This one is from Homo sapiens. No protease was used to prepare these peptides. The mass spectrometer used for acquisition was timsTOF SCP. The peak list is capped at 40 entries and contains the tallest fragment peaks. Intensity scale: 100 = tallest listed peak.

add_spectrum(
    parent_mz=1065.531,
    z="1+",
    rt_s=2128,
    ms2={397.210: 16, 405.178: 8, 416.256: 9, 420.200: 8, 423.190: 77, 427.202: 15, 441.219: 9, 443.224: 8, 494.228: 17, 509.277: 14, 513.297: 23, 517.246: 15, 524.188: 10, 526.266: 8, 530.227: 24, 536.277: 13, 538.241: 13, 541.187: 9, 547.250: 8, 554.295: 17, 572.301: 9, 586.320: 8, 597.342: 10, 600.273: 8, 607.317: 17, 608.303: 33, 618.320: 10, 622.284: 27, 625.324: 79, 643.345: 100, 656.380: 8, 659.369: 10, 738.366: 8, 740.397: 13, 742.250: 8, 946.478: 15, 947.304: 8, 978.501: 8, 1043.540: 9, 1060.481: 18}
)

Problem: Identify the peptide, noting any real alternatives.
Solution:
1. SLGSVQAPSYG 99%

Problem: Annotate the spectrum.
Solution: 405.178 is y4-H2O | 423.190 is y4 | 494.228 is y5 | 554.295 is b6-H2O | 572.301 is b6 | 622.284 is y6 | 643.345 is b7 | 740.397 is b8 | 978.501 is y10